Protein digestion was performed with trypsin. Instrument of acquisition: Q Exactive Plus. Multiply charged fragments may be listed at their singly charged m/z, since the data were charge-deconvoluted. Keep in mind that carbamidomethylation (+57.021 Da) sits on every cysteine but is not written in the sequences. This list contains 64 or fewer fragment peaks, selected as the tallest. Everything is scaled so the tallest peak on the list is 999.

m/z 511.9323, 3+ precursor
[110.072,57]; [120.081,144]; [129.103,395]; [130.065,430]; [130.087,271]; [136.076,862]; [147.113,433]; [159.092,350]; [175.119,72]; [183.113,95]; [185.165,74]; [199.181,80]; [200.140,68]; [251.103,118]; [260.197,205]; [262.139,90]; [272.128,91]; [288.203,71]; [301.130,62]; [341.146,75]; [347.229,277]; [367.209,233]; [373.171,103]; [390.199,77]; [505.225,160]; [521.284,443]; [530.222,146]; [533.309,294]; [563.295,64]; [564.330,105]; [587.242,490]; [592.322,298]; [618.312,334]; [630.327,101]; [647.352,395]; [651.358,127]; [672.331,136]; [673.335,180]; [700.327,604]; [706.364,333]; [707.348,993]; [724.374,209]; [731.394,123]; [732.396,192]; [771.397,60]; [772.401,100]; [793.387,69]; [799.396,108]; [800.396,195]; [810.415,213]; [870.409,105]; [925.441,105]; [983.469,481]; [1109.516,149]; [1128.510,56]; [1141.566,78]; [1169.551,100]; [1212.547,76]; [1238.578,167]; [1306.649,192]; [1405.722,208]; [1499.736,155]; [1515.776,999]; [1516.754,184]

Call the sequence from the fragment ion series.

The precursor m/z of 511.9323 at charge 3+ translates to a neutral mass of 1532.775 Da.

y ladder as read from the C-terminus, with water plus a proton (19.018) as the base:
y1 147.113: +128.095 = K
y2 260.197: +113.084 = L/I
y3 347.229: +87.032 = S
y4 533.309: +186.080 = W
y5 647.352: +114.043 = N
y6 810.415: +163.063 = Y
y7 925.441: +115.026 = D
y? 1306.649: +381.208 = unidentified residues
y? 1405.722: +99.073 = V
From: last y ion; to: whole peptide (MH+); difference: 128.06 = Q

These singly charged ions give only part of the sequence: QV<gap 381.208>DYNWSLK. Leu and Ile weigh the same, so both are written L.

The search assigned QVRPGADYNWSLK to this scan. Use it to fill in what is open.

- RPGA: calculated 381.212, observed 381.208
Peptide mass: 1532.774 Da (calculated).

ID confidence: confident, 99%
Identified fragments: 707.348 -> b7-NH3, 136.076 -> Imm-Y, 983.469 -> b9-H2O, 521.284 -> b5-NH3, 147.113 -> y1, 647.352 -> y5, 129.103 -> y1-H2O, 159.092 -> Imm-W, 706.364 -> b7-H2O, 592.322 -> b6-NH3, 533.309 -> y4, 347.229 -> y3, 130.087 -> y1-NH3, 367.209 -> b3-NH3, 810.415 -> y6, 724.374 -> b7, 1405.722 -> y12, 260.197 -> y2, 1306.649 -> y11, 870.409 -> b8-NH3, 925.441 -> y7, 630.327 -> y5-NH3, 1169.551 -> b10-H2O, 341.146 -> internal-PGAD, 793.387 -> y6-NH3, 200.140 -> a2, 301.130 -> internal-NW